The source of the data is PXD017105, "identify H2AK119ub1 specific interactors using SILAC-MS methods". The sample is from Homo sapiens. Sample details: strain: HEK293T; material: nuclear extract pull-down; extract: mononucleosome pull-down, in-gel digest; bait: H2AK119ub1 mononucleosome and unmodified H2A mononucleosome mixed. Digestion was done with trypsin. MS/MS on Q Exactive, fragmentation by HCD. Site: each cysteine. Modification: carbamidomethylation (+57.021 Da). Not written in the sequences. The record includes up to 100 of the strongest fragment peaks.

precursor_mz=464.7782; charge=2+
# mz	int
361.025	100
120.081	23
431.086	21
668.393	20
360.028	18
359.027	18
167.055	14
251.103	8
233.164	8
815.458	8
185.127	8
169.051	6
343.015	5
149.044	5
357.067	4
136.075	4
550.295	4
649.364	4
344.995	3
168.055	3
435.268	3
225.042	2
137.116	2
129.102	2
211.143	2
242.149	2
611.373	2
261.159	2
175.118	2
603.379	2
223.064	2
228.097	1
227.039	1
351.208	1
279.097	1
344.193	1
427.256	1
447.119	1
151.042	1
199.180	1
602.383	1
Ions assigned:
| m/z | ion |
|---|---|
| 185.127 | y1 |
| 427.256 | y3 |
| 611.373 | y5 |
| 668.393 | y6 |
| 815.458 | y7 |
| 261.159 | b2 |
| 233.164 | a2 |
| 242.149 | int(GAL) |
| 120.081 | immonium F |
Assignment: LFGALLER(+10.01) [firm, 99%]
Modifications: a heavy SILAC label on R8 | Chemical formula: C37[13C]6H71N7[15N]4O11 | Calculated mass: 927.5417 Da | Precursor mass error: +0.1 ppm | Matched intensity: 23% | Bond coverage: 5 of 7